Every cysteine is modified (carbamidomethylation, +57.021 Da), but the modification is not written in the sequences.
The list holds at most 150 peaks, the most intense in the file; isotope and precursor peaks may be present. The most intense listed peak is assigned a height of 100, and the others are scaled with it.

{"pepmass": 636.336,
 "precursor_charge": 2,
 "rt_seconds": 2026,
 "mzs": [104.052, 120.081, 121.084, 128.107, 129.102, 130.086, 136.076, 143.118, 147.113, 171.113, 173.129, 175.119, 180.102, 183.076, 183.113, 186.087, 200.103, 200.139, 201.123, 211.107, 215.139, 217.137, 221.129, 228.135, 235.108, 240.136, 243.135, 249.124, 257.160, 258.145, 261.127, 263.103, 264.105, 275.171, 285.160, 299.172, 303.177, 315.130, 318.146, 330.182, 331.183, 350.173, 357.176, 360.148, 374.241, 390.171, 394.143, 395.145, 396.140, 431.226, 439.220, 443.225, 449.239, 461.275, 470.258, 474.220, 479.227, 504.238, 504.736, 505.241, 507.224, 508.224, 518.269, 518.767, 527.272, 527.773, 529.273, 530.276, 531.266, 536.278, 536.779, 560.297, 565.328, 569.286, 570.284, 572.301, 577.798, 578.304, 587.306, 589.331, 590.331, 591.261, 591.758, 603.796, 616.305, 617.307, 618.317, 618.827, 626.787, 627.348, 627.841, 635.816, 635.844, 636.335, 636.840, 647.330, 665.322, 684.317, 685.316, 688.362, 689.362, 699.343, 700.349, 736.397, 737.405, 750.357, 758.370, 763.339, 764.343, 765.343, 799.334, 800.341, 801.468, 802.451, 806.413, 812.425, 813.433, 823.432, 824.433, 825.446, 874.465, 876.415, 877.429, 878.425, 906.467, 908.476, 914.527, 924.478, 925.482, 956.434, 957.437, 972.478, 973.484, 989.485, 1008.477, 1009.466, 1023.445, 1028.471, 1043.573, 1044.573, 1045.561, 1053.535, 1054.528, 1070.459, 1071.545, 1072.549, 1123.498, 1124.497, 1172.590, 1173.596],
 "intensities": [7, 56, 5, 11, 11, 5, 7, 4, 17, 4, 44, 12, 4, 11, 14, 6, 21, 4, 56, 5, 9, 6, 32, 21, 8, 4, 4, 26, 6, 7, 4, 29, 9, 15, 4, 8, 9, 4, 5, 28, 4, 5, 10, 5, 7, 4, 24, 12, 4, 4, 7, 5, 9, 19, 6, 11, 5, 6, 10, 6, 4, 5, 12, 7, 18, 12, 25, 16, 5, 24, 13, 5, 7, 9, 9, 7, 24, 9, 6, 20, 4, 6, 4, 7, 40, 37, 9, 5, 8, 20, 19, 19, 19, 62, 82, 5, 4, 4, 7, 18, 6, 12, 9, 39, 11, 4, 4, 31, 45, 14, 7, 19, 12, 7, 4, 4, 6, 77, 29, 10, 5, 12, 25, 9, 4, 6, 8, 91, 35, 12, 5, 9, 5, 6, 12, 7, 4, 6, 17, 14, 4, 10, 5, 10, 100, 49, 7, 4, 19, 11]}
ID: VTFTSFQSVQK
Match probability: 0.99
PTMs: none | Molecular formula: C58H90N14O18 | Theoretical neutral mass: 1270.6558 Da | Share of listed intensity explained: 51% | Backbone bonds with an ion: 10 of 10 | Measured neutral mass: 1270.657 Da | Residues whose order the peaks leave open: none
Identified fragments:
- 147.113: y(1)
- 275.171: y(2)
- 374.241: y(3)
- 461.275: y(4)
- 589.331: y(5)
- 736.397: y(6)
- 823.432: y(7)
- 924.478: y(8)
- 1071.545: y(9)
- 1172.590: y(10)
- 201.123: b(2)
- 449.239: b(4)
- 129.102: y(1)-H2O
- 130.086: y(1)-NH3
- 257.160: y(2)-H2O
- 258.145: y(2)-NH3
- 572.301: y(5)-NH3
- 906.467: y(8)-H2O
- 1053.535: y(9)-H2O
- 527.272: y(9)-H2O 2+
- 577.798: y(10)-H2O 2+
- 183.113: b(2)-H2O
- 330.182: b(3)-H2O
- 431.226: b(4)-H2O
- 173.129: a(2)
- 636.335: precursor 2+
- 200.139: internal-VQ-CO
- 221.129: internal-TF-CO
- 228.135: internal-VQ
- 235.108: internal-SF
- 249.124: internal-TF
- 350.173: internal-TFT
- 443.225: internal-QSVQ
- 120.081: imm F
- 121.084: imm F isotope
- 331.183: b(3)-H2O isotope
- 527.773: y(9)-H2O 2+ isotope
- 578.304: y(10)-H2O 2+ isotope
- 590.331: y(5) isotope
- 636.840: precursor 2+ isotope
- 737.405: y(6) isotope
- 824.433: y(7) isotope
- 925.482: y(8) isotope
- 1072.549: y(9) isotope
- 1173.596: y(10) isotope

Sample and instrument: Recorded for this sample: run type: standard. These are HCD spectra. Material: synthetic peptides.